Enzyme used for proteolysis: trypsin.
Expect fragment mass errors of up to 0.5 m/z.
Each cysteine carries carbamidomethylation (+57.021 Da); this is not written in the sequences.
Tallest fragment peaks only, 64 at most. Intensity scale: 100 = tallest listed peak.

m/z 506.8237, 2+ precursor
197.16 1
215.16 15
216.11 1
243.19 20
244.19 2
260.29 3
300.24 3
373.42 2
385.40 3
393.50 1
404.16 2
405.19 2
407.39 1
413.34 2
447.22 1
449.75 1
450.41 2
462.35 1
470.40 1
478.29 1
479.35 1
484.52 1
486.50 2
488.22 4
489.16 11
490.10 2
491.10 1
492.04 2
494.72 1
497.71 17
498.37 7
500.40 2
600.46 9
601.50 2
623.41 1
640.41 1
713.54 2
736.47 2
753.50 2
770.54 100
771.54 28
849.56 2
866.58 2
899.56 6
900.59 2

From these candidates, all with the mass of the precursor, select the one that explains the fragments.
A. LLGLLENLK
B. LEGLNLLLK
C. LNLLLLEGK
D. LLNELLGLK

Option B. Counting the matched b and y ions gives 6 for A, 15 for B, 4 for C and 8 for D.

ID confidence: secure
Fragment ions: 215.16 [a2], 243.19 [b2], 260.29 [y2], 300.24 [b3], 373.42 [y3], 450.41 [y8^2], 497.71 [parent-H2O^2], 600.46 [y5], 601.50 [y5 iso1], 713.54 [y6], 736.47 [b7-NH3], 770.54 [y7], 771.54 [y7 iso1], 866.58 [b8], 899.56 [y8], 900.59 [y8 iso1]